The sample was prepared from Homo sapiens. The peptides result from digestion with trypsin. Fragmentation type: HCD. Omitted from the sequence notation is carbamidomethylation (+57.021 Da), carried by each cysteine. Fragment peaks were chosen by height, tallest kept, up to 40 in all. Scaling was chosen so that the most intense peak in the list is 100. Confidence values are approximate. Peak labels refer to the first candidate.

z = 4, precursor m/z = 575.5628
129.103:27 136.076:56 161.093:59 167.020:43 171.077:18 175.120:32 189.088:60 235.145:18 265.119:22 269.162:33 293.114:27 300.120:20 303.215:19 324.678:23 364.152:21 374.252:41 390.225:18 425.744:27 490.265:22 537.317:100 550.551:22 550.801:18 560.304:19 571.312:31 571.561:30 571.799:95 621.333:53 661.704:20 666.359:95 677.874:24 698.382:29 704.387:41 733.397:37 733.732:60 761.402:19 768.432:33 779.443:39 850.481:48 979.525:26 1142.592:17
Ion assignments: 175.120 = y1; 303.215 = y2; 374.252 = y3; 537.317 = y4; 269.162 = y4 2+; 666.359 = y5; 779.443 = y6; 390.225 = y6 2+; 850.481 = y7; 425.744 = y7 2+; 979.525 = y8; 490.265 = y8 2+; 1142.592 = y9; 571.799 = y9 2+; 621.333 = y10 2+; 677.874 = y11 2+; 704.387 = y17 3+; 733.397 = y18 3+; 189.088 = b2; 324.678 = y5-H2O 2+; 171.077 = b2-H2O; 300.120 = b3-H2O; 161.093 = a2; 265.119 = int YE-CO; 293.114 = int YE; 364.152 = int YEA; 136.076 = immonium Y; 733.732 = y18 3+ M+1
Top hit: TSEEEKKLLVYEALEYAKR (confident, 99%)
Modified residues: none | Precursor error: +4.9 ppm | Source protein: Regulator of microtubule dynamics protein 1 (RMDN1, Q96DB5) | Species: Homo sapiens | Stretches of unproven order: E3-L8